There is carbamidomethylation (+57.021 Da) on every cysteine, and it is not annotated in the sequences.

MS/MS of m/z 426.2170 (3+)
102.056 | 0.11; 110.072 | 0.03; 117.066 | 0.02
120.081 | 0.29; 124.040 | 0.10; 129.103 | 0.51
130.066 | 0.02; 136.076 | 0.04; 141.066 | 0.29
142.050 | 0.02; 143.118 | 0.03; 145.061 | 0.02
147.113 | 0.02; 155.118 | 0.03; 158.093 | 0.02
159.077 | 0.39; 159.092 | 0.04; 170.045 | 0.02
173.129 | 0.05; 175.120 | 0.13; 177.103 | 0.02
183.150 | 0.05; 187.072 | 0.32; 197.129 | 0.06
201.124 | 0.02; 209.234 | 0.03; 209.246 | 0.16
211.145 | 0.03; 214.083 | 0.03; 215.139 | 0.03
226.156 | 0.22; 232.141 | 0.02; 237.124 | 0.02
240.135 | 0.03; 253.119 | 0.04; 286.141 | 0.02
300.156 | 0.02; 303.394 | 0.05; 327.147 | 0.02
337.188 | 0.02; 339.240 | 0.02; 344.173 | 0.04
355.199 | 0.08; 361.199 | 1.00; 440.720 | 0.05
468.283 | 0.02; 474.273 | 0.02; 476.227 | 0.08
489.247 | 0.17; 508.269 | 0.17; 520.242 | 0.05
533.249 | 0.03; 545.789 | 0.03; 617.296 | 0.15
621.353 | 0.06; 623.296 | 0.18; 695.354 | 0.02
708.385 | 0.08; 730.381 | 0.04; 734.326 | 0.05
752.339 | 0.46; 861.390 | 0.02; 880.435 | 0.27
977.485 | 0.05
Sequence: GELPKEFDWR
Match confidence: almost certain, 99%
Close rivals: n/a
Mods: none | Chemical formula: C59H85N15O17 | Error: +3.4 ppm | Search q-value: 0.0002 | Order not shown by the fragments: G1-E2
Labelled peaks:
mz,ion
102.056,Imm-E
120.081,Imm-F
158.093,y1-NH3
159.077,a2
159.092,Imm-W
175.120,y1
183.150,internal LP-CO
187.072,b2
211.145,internal LP
226.156,internal PK
300.156,b3
337.188,internal PKE-H2O
339.240,internal LPK
344.173,y2-NH3
355.199,internal PKE
361.199,y2
440.720,y6++
468.283,internal ELPK
476.227,y3
489.247,y7++
520.242,internal KEFD
545.789,y8++
617.296,internal PKEFD
623.296,y4
734.326,y5-H2O
752.339,y5
880.435,y6
977.485,y7

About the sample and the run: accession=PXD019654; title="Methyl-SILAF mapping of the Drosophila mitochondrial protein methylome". Species: Drosophila melanogaster. For digestion, trypsin was used. Fragmentation | HCD.